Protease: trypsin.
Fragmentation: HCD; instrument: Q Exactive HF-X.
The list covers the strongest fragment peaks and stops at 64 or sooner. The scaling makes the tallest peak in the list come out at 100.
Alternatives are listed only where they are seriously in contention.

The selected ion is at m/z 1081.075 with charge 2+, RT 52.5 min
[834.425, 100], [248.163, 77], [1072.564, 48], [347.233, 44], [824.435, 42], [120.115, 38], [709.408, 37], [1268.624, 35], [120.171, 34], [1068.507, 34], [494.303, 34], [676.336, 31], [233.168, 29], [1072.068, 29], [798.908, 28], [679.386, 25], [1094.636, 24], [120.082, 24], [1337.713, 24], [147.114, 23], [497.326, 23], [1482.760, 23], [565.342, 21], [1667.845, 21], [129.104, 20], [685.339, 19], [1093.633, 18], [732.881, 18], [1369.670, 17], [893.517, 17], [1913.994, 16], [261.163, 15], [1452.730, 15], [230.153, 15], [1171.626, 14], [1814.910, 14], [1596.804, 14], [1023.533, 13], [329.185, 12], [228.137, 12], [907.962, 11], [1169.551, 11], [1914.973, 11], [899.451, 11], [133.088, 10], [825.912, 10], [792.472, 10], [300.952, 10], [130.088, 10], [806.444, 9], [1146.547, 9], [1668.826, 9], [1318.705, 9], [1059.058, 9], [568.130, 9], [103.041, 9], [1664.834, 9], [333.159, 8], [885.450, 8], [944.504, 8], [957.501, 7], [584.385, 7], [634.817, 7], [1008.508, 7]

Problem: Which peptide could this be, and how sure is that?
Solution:
1. INLRPDDEDTVTLNAFVTK, 0.99

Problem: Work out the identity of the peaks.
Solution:
imm F: 120.082
y(1)-H2O: 129.104
y(1)-NH3: 130.088
y(1): 147.114
b(2): 228.137
y(2)-H2O: 230.153
y(2): 248.163
int. TLN: 329.185
int. NAF: 333.159
y(3): 347.233
y(4): 494.303
b(4): 497.326
y(5): 565.342
b(11)++: 634.817
b(12)-H2O++: 676.336
y(6): 679.386
b(12)++: 685.339
b(6): 709.408
b(13)-H2O++: 732.881
y(7): 792.472
b(14)++: 798.908
b(7): 824.435
b(15)-NH3++: 825.912
b(15)++: 834.425
y(8): 893.517
b(16)-NH3++: 899.451
b(16)++: 907.962
b(17)++: 957.501
b(9): 1068.507
p-H2O++: 1072.068
p-NH3++: 1072.564
y(10): 1093.633
y(10) M+1: 1094.636
b(10): 1169.551
b(11): 1268.624
y(12): 1337.713
b(12): 1369.670
y(13): 1452.730
b(13): 1482.760
b(14): 1596.804
y(15): 1664.834
b(15): 1667.845
b(16): 1814.910
b(17): 1913.994

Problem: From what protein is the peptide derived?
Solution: Flavodoxin domain-containing protein (KII88_03655, A0AB35FYI0, Leuconostoc gelidum), residues 123 to 141.

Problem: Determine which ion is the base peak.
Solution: The ion b(15)++ accounts for m/z 834.425: the first 15 residues (INLRPDDEDTVTLNA), charge 2+.